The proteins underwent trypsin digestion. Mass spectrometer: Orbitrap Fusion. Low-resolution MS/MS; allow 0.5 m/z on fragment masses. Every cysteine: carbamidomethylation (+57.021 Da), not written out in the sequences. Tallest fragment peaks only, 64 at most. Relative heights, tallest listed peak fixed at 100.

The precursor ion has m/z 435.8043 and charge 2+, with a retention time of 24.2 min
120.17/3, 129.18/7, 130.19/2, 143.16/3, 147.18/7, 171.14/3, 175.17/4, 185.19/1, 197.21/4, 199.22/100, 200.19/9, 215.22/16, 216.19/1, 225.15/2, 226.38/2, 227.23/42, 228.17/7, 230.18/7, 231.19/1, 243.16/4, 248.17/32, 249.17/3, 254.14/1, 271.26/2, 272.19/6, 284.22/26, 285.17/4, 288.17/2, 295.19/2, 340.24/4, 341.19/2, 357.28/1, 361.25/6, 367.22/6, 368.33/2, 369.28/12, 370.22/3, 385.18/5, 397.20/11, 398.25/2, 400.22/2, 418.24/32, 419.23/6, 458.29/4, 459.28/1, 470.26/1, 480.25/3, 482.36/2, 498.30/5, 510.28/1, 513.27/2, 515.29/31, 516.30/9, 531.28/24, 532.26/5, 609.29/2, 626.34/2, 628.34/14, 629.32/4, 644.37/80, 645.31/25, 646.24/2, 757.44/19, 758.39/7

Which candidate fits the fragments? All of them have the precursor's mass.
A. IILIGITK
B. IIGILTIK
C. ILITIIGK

Final answer: A, IILIGITK. Totals of matched b and y ions: 10 for A, 8 for B and 7 for C.

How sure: 0.99
Peak annotations:
129.18  y1-H2O
147.18  y1
199.22  a2
227.23  b2
230.18  y2-H2O
248.17  y2
340.24  b3
361.25  y3
418.24  y4
419.23  y4 isotope
531.28  y5
532.26  y5 isotope
626.34  y6-H2O
644.37  y6
645.31  y6 isotope
757.44  y7
758.39  y7 isotope